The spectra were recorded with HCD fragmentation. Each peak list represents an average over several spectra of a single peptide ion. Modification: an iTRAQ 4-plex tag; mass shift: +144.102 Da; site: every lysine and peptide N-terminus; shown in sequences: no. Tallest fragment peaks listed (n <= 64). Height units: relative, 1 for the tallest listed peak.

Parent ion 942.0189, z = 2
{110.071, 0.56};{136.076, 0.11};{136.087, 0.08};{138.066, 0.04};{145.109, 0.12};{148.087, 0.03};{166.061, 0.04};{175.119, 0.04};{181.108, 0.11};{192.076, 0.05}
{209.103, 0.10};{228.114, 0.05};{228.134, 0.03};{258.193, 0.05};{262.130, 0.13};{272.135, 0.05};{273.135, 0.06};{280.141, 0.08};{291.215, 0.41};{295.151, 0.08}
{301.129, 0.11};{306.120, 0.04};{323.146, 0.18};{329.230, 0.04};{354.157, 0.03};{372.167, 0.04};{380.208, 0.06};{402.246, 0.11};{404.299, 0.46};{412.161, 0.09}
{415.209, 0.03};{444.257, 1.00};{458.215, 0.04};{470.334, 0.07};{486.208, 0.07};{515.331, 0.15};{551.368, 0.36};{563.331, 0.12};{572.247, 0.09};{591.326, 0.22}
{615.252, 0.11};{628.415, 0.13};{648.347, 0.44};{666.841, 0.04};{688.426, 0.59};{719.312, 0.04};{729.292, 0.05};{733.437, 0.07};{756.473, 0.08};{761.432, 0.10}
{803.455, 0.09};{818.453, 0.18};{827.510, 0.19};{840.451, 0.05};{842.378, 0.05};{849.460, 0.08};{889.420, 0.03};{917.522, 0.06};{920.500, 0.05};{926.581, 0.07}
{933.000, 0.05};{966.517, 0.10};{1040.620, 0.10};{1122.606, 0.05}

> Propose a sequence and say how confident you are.
IADFGLGVYDHFLK [near certain]

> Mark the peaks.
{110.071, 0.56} imm H;{136.076, 0.11} imm Y;{136.087, 0.08} none;{138.066, 0.04} none;{145.109, 0.12} intact tag;{148.087, 0.03} none;{166.061, 0.04} none;{175.119, 0.04} none;{181.108, 0.11} none;{192.076, 0.05} none
{209.103, 0.10} none;{228.114, 0.05} none;{228.134, 0.03} internal GLG;{258.193, 0.05} b_1;{262.130, 0.13} none;{272.135, 0.05} none;{273.135, 0.06} none;{280.141, 0.08} none;{291.215, 0.41} y_1;{295.151, 0.08} none
{301.129, 0.11} none;{306.120, 0.04} none;{323.146, 0.18} none;{329.230, 0.04} b_2;{354.157, 0.03} none;{372.167, 0.04} none;{380.208, 0.06} none;{402.246, 0.11} none;{404.299, 0.46} y_2;{412.161, 0.09} none
{415.209, 0.03} none;{444.257, 1.00} b_3;{458.215, 0.04} none;{470.334, 0.07} none;{486.208, 0.07} none;{515.331, 0.15} none;{551.368, 0.36} y_3;{563.331, 0.12} a_4;{572.247, 0.09} none;{591.326, 0.22} b_4
{615.252, 0.11} none;{628.415, 0.13} none;{648.347, 0.44} b_5;{666.841, 0.04} b_11²⁺;{688.426, 0.59} y_4;{719.312, 0.04} none;{729.292, 0.05} none;{733.437, 0.07} a_6;{756.473, 0.08} none;{761.432, 0.10} b_6
{803.455, 0.09} y_5;{818.453, 0.18} b_7;{827.510, 0.19} none;{840.451, 0.05} none;{842.378, 0.05} none;{849.460, 0.08} none;{889.420, 0.03} none;{917.522, 0.06} b_8;{920.500, 0.05} none;{926.581, 0.07} none
{933.000, 0.05} none;{966.517, 0.10} y_6;{1040.620, 0.10} none;{1122.606, 0.05} y_8

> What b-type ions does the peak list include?
b1, b2, b3, b4, b5, b6, b7, b8 and b11.

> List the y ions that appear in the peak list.
y1, y2, y3, y4, y5, y6 and y8.

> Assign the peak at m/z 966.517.
For m/z 966.517, the assignment is y_6: the last 6 residues (YDHFLK), charge 1+.